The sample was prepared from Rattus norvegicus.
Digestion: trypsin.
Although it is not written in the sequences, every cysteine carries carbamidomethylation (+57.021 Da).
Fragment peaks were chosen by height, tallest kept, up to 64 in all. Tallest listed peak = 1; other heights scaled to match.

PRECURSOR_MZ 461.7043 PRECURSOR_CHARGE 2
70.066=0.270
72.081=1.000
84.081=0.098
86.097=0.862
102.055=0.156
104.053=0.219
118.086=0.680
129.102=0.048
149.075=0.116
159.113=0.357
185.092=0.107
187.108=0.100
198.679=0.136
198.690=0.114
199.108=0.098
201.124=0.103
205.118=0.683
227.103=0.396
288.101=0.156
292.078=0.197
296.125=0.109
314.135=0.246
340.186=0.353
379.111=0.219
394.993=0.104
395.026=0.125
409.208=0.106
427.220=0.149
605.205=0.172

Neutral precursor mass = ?
921.394 Da, the result of (m/z minus 1.00728) times 2.

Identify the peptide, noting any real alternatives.
MCSPELSV (prob. 0.98)

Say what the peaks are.
P immonium 70.07
V immonium 72.08
L/I immonium 86.10
E immonium 102.06
M immonium 104.05
y1 118.09
int(SP) 185.09
y2-18 187.11
int(PE-28) 199.11
int(LS) 201.12
y2 205.12
int(PE) 227.10
b2 292.08
int(SPE-18) 296.13
int(SPE) 314.14
int(PEL) 340.19
b3 379.11
int(SPEL) 427.22
b5 605.21